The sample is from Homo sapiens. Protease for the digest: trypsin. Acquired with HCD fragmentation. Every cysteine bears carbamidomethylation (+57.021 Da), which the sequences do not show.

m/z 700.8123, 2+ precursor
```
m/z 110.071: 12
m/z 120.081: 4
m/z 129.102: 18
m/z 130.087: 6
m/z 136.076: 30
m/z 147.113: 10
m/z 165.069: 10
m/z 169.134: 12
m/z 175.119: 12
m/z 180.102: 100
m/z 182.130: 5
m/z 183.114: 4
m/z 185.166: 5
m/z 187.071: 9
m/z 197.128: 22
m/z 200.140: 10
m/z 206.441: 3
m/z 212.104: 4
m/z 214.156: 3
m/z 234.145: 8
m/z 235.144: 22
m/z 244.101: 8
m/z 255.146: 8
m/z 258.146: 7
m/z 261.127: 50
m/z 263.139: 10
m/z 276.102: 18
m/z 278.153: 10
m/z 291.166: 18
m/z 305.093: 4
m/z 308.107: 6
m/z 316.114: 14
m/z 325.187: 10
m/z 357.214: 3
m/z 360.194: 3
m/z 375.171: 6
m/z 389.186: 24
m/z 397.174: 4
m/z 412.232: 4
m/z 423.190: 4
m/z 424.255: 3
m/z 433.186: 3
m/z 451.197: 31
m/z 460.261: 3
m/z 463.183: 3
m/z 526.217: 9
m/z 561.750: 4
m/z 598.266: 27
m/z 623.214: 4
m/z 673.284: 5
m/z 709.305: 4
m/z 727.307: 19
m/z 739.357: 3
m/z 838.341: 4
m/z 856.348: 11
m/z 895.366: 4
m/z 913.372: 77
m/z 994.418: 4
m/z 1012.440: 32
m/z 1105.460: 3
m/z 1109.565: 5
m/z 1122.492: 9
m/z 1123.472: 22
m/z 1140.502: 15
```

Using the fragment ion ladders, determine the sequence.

The neutral mass is 1399.610 Da for the 2+ precursor at m/z 700.8123.

y-ion ladder, read starting at the C-terminus, from H2O plus a proton (19.018):
y1 147.113: +128.095 = K
y2 234.145: +87.032 = S
y3 291.166: +57.021 = G
y4 451.197: +160.031 = C(+57.02)
y5 598.266: +147.069 = F
y6 727.307: +129.041 = E
y7 856.348: +129.041 = E
y8 913.372: +57.024 = G
y9 1012.440: +99.068 = V
y10 1140.502: +128.062 = Q
MH+ - last y ion: 260.12 = a gap, perhaps L/I + M(+15.99), or P + Y

For the b series, read from the N-terminus and start from a proton (1.007):
b2 261.127: +260.120 = a gap, perhaps L/I + M(+15.99), or P + Y
b3 389.186: +128.059 = Q

Sequence with mass gaps: [260.120]QVGEEFCGSK.

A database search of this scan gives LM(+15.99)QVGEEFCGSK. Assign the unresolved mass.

260.120 Da is LM(+15.99), whose residues add up to 260.119.
Total: 1399.611 Da calculated, 1399.610 Da from the precursor.

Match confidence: 99%
Assignments:
120.081: immonium F
129.102: y1-H2O
130.087: y1-NH3
147.113: y1
187.071: internal-GE
197.128: b2-CH4SO
234.145: y2
261.127: b2
276.102: internal-M(+15.99)Q
291.166: y3
305.093: internal-CGS
308.107: internal-FC
316.114: internal-GEE
325.187: b3-CH4SO
375.171: internal-M(+15.99)QV
389.186: b3
424.255: b4-CH4SO
433.186: y4-H2O
451.197: y4
463.183: internal-GEEF
561.750: y10-H2O^2
598.266: y5
727.307: y6
739.357: b7-CH4SO
838.341: y7-H2O
856.348: y7
895.366: y8-H2O
913.372: y8
1012.440: y9
1122.492: y10-H2O
1123.472: y10-NH3
1140.502: y10